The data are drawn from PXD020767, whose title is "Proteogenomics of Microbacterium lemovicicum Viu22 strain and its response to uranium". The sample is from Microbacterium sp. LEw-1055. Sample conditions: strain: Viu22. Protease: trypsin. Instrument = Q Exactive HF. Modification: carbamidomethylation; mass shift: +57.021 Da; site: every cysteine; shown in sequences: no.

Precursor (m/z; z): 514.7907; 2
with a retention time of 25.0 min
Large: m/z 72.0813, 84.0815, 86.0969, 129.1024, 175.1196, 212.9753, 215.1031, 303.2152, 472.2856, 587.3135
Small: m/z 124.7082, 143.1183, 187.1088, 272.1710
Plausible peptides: {"VDVKDVTPR": "99%"}
Mods: none; Formula: C44H77N13O15; Precursor error: +0.6 ppm; Explained intensity: 47%; Bonds covered: 5 of 8; Precursor neutral mass: 1027.567 Da; Residues whose order the peaks leave open: V1-D2, V3-K4, V6-T7
Matched peaks:
imm V	72.0813
imm K-NH3	84.0815
y1	175.1196
a2	187.1088
b2	215.1031
y2	272.1710
y4	472.2856
y5	587.3135